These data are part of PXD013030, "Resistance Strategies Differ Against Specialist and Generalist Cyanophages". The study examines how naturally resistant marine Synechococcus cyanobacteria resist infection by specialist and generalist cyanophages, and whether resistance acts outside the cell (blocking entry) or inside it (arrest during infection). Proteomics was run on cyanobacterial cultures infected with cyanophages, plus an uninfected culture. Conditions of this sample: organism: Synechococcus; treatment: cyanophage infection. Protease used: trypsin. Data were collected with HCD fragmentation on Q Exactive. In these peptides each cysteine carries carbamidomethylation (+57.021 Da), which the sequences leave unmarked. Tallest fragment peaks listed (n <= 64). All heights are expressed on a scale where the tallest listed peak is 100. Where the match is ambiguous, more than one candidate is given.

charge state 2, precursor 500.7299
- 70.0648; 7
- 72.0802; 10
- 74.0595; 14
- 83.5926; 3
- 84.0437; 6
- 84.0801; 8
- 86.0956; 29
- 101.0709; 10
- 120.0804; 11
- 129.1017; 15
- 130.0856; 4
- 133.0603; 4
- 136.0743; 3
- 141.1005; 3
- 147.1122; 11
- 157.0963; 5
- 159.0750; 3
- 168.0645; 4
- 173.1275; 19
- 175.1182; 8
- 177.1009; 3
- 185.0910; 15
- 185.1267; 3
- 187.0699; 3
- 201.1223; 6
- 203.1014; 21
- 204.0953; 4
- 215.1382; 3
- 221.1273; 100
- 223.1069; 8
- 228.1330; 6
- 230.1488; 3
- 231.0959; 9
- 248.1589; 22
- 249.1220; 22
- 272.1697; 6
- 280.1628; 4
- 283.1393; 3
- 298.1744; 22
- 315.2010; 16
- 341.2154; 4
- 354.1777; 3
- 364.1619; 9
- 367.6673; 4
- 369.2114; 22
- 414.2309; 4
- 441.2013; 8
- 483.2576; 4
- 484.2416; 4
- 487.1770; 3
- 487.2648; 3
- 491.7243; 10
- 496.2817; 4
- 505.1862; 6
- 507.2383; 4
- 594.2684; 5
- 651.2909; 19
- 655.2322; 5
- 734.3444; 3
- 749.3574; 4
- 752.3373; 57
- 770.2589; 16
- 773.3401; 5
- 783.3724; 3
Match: TFTGSSGDTK - 0.99
Theoretical neutral mass: 999.4509 Da
Mass error: -5.6 ppm
Intensity explained: 48%
Stretches of unproven order: T1-F2, S6-D8
Identified fragments:
- 70.0648; 7 ?
- 72.0802; 10 ?
- 74.0595; 14 a_1
- 83.5926; 3 ?
- 84.0437; 6 ?
- 84.0801; 8 imm K-17
- 86.0956; 29 ?
- 101.0709; 10 ?
- 120.0804; 11 imm F
- 129.1017; 15 y_1-18
- 130.0856; 4 y_1-17
- 133.0603; 4 ?
- 136.0743; 3 ?
- 141.1005; 3 ?
- 147.1122; 11 y_1
- 157.0963; 5 ?
- 159.0750; 3 TG internal
- 168.0645; 4 ?
- 173.1275; 19 ?
- 175.1182; 8 ?
- 177.1009; 3 ?
- 185.0910; 15 ?
- 185.1267; 3 ?
- 187.0699; 3 ?
- 201.1223; 6 ?
- 203.1014; 21 ?
- 204.0953; 4 ?
- 215.1382; 3 ?
- 221.1273; 100 a_2
- 223.1069; 8 ?
- 228.1330; 6 ?
- 230.1488; 3 y_2-18
- 231.0959; 9 ?
- 248.1589; 22 y_2
- 249.1220; 22 b_2
- 272.1697; 6 ?
- 280.1628; 4 ?
- 283.1393; 3 ?
- 298.1744; 22 ?
- 315.2010; 16 ?
- 341.2154; 4 ?
- 354.1777; 3 ?
- 364.1619; 9 ?
- 367.6673; 4 y_8-18^2
- 369.2114; 22 ?
- 414.2309; 4 ?
- 441.2013; 8 y_9-18^2
- 483.2576; 4 ?
- 484.2416; 4 ?
- 487.1770; 3 ?
- 487.2648; 3 ?
- 491.7243; 10 p-18^2
- 496.2817; 4 ?
- 505.1862; 6 ?
- 507.2383; 4 y_5
- 594.2684; 5 y_6
- 651.2909; 19 y_7
- 655.2322; 5 ?
- 734.3444; 3 ?
- 749.3574; 4 ?
- 752.3373; 57 y_8
- 770.2589; 16 ?
- 773.3401; 5 ?
- 783.3724; 3 ?